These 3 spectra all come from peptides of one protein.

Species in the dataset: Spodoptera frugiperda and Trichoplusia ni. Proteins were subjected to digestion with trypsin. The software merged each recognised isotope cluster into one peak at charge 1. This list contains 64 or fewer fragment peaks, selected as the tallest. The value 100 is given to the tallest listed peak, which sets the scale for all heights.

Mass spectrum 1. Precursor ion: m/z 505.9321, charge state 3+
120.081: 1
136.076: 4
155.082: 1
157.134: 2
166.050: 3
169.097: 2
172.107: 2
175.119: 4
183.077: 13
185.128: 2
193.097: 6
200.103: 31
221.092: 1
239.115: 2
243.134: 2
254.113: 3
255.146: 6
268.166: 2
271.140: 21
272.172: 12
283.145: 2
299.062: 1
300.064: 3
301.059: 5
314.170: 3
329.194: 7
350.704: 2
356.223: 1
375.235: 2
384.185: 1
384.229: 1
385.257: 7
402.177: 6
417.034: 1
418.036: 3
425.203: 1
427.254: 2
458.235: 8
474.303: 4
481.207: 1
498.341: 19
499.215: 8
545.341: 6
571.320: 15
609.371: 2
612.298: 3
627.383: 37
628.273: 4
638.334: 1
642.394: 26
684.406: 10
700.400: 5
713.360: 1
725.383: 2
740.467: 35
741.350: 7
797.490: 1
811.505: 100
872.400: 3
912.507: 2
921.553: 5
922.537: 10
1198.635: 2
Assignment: GYPSAQDIILEGPR
Match probability: 0.99
Other contenders: none
Peak assignments:
  571.32 y5
  272.17 y2
  684.41 y6
  458.24 y4
  329.19 y3
  193.10 a2
  255.15 y2-NH3
  136.08 imm. Y
  175.12 y1
  912.51 y8
  1198.64 y11
  797.49 y7
  221.09 b2

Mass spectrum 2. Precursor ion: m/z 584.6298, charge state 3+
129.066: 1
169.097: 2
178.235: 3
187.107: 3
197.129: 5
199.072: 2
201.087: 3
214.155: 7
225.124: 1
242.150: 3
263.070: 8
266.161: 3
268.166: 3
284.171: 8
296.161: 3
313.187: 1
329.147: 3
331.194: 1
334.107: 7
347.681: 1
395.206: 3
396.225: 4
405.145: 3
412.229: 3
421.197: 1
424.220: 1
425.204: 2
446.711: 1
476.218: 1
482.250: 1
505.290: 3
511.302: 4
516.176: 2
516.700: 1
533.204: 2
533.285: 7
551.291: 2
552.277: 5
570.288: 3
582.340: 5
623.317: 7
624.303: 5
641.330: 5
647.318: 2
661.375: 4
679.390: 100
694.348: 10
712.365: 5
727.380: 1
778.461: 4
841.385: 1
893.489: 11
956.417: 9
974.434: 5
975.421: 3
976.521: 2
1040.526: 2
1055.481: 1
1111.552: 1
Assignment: QLAEQAAM(ox)DVPAVQHK
Match probability: 0.99
Other contenders: none
Peak assignments:
  679.39 y6
  893.49 y8
  694.35 b7-H2O
  956.42 b9-H2O
  284.17 y2
  263.07 int M(ox)D
  533.29 int PAVQH
  214.16 a2
  334.11 int AM(ox)D
  623.32 b6-H2O
  552.28 b5-H2O
  197.13 int VP
  582.34 y5
  624.30 b6-NH3
  974.43 b9
  712.37 b7
  641.33 b6
  396.23 int PAVQ
  511.30 y4
  778.46 y7
  201.09 int AE
  412.23 y3
  405.15 int AAM(ox)D
  329.15 int AEQ
  570.29 b5
  296.16 b3-NH3
  395.21 y3-NH3
  242.15 b2
  268.17 int VPA
  266.16 y2-H2O
  1040.53 y9
  647.32 y12-NH3(2+)
  425.20 b4-NH3
  169.10 int PA
  976.52 y9-CH4SO
  841.39 b8-H2O
  1055.48 b10-H2O
  424.22 b4-H2O
  313.19 b3
  225.12 b2-NH3
  1111.55 y10

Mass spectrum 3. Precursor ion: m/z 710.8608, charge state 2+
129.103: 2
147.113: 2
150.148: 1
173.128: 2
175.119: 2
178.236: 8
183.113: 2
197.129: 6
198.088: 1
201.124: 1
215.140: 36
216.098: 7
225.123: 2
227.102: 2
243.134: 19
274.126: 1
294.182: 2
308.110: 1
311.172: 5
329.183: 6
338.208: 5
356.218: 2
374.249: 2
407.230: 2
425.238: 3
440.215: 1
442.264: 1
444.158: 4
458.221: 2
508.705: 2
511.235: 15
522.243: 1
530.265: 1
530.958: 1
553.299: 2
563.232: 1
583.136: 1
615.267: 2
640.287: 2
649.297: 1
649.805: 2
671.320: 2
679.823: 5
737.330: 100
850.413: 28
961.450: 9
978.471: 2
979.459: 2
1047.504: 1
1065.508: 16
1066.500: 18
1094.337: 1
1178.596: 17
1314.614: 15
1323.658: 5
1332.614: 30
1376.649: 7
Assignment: EILSQLPEGC(cam)FK
Match probability: 0.99
Other contenders: none
Peak assignments:
  737.33 y6
  215.14 a2
  850.41 y7
  243.13 b2
  1178.60 y10
  1065.51 y9
  511.24 y4
  961.45 y8-NH3
  216.10 int SQ
  329.18 int LSQ
  311.17 int LSQ-H2O
  338.21 b3-H2O
  444.16 int PEGC(cam)
  425.24 b4-H2O
  225.12 b2-H2O
  978.47 y8
  183.11 int LS-H2O
  356.22 b3
  227.10 int PE
  553.30 b5-H2O
  294.18 y2
  129.10 y1-H2O
  147.11 y1
  173.13 int LS-CO
  201.12 int LS
  442.26 int ILSQ
  1047.50 y9-H2O
  198.09 int SQ-H2O

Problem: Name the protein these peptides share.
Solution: Laminin subunit gamma-1 (LOC113499965, A0A7E5W6Z5, Trichoplusia ni).